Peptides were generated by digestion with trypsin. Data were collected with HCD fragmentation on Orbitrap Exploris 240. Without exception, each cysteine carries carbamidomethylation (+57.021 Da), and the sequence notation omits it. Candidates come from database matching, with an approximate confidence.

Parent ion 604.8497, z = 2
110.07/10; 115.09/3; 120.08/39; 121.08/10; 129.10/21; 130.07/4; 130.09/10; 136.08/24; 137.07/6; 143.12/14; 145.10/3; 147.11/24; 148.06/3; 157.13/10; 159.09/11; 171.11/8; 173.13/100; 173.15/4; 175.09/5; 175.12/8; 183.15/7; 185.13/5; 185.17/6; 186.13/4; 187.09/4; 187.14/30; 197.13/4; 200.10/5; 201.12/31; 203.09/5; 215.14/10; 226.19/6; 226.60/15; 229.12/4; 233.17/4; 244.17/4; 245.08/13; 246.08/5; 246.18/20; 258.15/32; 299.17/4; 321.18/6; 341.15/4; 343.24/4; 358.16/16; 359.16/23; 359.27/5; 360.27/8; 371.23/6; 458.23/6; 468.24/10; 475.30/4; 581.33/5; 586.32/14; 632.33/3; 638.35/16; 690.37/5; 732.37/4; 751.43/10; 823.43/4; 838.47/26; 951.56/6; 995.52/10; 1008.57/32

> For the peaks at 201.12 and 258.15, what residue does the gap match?
The gap is 57.03, which matches glycine (G), residue mass 57.02.

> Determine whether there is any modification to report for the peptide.
None to report.

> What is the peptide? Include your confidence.
SLGLSLGLFSSK (99%)

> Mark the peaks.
{"y1": 147.11, "y3": 321.18, "y4": 468.24, "y5": 581.33, "y6": 638.35, "y7": 751.43, "y8": 838.47, "y9": 951.56, "y10": 1008.57, "b2": 201.12, "b3": 258.15, "b4": 371.23, "y1-H2O": 129.10, "y1-NH3": 130.09, "a2": 173.13, "a4": 343.24, "internal LG-CO": 143.12, "internal LG": 171.11, "imm F": 120.08}

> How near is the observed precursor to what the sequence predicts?
Referenced to the computed m/z of 604.8479, the error is +3.0 ppm.

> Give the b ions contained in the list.
b2, b3 and b4.